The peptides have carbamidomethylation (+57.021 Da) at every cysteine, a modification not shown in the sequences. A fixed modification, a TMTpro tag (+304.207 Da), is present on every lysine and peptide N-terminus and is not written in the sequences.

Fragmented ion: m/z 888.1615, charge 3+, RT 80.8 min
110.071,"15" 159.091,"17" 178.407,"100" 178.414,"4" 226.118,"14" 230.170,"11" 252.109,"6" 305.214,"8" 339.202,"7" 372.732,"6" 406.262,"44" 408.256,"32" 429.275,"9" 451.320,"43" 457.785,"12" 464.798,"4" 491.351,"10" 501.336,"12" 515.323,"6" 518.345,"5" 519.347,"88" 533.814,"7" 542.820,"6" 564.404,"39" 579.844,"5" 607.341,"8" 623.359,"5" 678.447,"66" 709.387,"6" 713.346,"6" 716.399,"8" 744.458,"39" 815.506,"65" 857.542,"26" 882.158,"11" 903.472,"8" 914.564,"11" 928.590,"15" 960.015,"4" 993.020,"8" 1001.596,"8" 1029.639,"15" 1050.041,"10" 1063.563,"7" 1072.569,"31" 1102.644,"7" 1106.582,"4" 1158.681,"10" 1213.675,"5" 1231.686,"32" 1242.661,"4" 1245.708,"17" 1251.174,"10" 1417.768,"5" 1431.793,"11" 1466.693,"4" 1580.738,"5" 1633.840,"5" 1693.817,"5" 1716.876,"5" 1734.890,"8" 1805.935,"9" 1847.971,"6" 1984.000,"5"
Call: TIPQIGSTEWSETLHNLK (prob. 99%)
Calculated mass: 2661.4623 Da; Mass error: +0.1 ppm; Bond coverage: 16 of 17; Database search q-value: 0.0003; From protein: S-methyl-5'-thioadenosine phosphorylase (MTAP, Q13126); Position in protein: 254-271; Neutral mass: 2661.463 Da; Peptide ends: one end was not made by the enzyme; Residues whose order the peaks leave open: P3-Q4
Peak labels:
110.071 H immonium
159.091 W immonium
226.118 internal PQ
252.109 internal HN
305.214 intact tag
339.202 internal IPQ
406.262 b1
408.256 y4^2+
451.320 y1
464.798 y5^2+
491.351 a2
501.336 b2-H2O
515.323 y6^2+
519.347 b2
564.404 y2
579.844 y7^2+
623.359 y8^2+
678.447 y3
716.399 y9^2+
744.458 b4
815.506 y4
857.542 b5
882.158 prec-H2O^3+
903.472 y13^2+
914.564 b6
928.590 y5
960.015 y14^2+
993.020 b15^2+
1001.596 b7
1029.639 y6
1050.041 b16^2+
1063.563 y16-H2O^2+
1072.569 y16^2+
1102.644 b8
1106.582 b17^2+
1158.681 y7
1213.675 b9-H2O
1231.686 b9
1245.708 y8
1417.768 b10
1431.793 y9
1633.840 b12
1716.876 b13-H2O
1734.890 b13
1805.935 y13
1847.971 b14

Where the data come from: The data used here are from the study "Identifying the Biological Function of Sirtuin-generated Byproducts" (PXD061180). Sample from Homo sapiens. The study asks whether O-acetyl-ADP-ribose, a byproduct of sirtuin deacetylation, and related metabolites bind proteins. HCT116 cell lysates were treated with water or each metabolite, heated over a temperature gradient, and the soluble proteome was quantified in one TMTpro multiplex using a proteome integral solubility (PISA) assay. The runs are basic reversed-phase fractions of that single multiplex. Experimental condition: strain: HCT116; material: cell lysate; extract: soluble fraction after 48-58 °C heat gradient; multiplexed treatments: water control, O-acetyl-ADP-ribose, ADP-ribose, nicotinamide, NAD, AMP (1 mM each). Enzyme: trypsin. Acquired on Orbitrap Fusion Lumos with HCD.